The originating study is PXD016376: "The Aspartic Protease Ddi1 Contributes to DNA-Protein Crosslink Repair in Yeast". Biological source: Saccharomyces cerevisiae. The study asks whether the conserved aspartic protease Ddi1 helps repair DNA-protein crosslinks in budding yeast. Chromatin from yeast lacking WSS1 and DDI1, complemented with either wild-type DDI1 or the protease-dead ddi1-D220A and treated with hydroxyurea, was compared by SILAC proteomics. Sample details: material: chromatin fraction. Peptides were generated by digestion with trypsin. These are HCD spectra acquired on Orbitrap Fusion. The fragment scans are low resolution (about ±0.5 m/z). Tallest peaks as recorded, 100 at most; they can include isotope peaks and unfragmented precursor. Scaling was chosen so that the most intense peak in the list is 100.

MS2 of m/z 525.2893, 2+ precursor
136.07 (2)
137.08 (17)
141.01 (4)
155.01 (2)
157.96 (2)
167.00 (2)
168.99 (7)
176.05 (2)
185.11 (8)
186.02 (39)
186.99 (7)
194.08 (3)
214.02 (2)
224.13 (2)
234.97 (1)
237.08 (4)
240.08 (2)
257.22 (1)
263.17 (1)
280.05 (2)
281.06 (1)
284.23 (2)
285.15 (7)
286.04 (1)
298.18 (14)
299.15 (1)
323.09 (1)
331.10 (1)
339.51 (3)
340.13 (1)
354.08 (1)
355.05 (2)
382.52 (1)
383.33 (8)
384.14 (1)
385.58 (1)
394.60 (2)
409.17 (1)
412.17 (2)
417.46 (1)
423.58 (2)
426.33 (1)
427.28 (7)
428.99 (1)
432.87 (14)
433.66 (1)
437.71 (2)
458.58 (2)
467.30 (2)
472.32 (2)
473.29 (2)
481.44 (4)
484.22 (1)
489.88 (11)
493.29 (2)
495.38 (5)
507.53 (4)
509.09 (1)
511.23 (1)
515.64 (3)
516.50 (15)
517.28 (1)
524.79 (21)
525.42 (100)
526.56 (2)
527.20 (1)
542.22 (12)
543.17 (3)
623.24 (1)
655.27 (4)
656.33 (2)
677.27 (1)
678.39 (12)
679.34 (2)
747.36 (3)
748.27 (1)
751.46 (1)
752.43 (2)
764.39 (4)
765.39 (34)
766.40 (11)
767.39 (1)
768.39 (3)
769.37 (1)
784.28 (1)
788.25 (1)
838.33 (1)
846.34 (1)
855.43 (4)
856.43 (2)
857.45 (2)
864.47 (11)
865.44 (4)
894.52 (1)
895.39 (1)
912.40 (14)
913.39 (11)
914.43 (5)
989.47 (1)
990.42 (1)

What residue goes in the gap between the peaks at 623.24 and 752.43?
gap=129.19; residue=glutamate (E); residue mass=129.04

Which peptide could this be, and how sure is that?
1) ANVSK(+8.01)DELR(+10.01) - 0.99

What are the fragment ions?
b2-NH3 168.99
y1 185.11
b2 186.02
a3 257.22
b3 285.15
y2 298.18
b4-H2O 354.08
y6++ 383.33
y3 427.28
y7++ 432.87
y8++ 489.88
parent-H2O++ 516.50
y4 542.22
y4 isotope 543.17
b6 623.24
y5 678.39
y5 isotope 679.34
y6-H2O 747.36
y6-H2O isotope 748.27
b7 752.43
y6 765.39
y6 isotope 766.40
y7 864.47
b8 865.44

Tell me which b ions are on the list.
b2, b3, b6, b7 and b8.

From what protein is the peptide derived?
Small ribosomal subunit protein eS24A (RPS24A, P0CX31), residues 33 to 41.

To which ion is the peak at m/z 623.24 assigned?
m/z 623.24, ion b6, the first 6 residues (ANVSKD), charge 1+.